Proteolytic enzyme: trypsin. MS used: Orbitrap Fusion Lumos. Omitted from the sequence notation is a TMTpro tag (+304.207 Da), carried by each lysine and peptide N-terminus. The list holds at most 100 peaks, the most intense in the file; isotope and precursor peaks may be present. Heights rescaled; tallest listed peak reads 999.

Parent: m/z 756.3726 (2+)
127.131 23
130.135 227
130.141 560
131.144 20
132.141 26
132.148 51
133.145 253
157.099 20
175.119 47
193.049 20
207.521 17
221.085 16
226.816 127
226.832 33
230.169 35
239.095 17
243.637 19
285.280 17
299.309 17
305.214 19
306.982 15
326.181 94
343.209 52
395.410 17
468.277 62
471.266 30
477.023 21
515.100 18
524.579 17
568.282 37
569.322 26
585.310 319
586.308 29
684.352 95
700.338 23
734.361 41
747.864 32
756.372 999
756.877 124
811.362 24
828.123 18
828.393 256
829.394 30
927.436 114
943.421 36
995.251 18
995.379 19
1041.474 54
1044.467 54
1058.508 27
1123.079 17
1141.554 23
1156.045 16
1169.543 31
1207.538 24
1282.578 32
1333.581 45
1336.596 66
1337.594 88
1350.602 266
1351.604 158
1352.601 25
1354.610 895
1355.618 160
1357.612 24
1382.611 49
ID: YTDQDNQPAR [99%]
Formula: C57[13C]7H99N17[15N]2O23
Share of listed intensity explained: 60%
Bond coverage: 8 of 9
Peptide ends: one end was not made by the enzyme
Ion assignments:
- y1+, 175.119
- y3+, 343.209
- y4+, 471.266
- y5+, 585.310
- y6+, 700.338
- y7+, 828.393
- y8+, 943.421
- y9+, 1044.467
- b1+, 468.277
- b2+, 569.322
- b3+, 684.352
- b5+, 927.436
- b6+, 1041.474
- b7+, 1169.543
- y3-NH3+, 326.181
- y5-NH3+, 568.282
- y7-NH3+, 811.362
- precursor-NH3++, 747.864
- precursor++, 756.372
- tag ion, 305.214
- tag reporter, 127.131
- tag reporter, 130.135
- tag reporter, 130.141
- tag reporter, 131.144
- tag reporter, 132.141
- tag reporter, 132.148
- tag reporter, 133.145
- precursor++ isotope, 756.877
- y7+ isotope, 829.394